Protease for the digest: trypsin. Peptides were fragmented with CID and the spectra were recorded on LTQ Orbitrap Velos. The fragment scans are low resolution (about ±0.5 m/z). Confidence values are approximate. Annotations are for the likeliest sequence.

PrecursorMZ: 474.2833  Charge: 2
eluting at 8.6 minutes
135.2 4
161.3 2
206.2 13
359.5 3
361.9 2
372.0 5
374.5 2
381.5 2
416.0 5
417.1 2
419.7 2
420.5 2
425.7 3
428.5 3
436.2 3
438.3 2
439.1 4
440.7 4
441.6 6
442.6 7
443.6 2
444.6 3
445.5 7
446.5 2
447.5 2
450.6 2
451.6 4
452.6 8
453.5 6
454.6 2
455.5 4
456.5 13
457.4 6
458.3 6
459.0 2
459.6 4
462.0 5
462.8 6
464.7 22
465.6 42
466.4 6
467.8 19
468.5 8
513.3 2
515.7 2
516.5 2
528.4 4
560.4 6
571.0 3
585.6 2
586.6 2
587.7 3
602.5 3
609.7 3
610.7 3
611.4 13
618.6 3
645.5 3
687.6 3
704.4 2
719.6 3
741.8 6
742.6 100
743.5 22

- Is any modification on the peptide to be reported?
  Yes, it bears a heavy SILAC label on K2 and a heavy SILAC label on K8.

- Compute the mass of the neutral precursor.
  946.552 Da [(m/z − 1.00728) × 2].

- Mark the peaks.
    742.6 y6+
  465.6 parent-H2O++
  743.5 y6+ 13C
  206.2 b2+
  135.2 y1-H2O+

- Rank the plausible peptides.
  1. AK[Label:13C(6)]PEYISK[Label:13C(6)] (fairly high, 85%)

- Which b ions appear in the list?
  b2.

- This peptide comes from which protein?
  Nucleolar GTP-binding protein 2 (GNL2, Q13823), residues 401 to 408.

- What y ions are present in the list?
  y6.

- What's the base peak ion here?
  Peak at m/z 742.6, assigned y6+: the last 6 residues (PEYISK), charge 1+.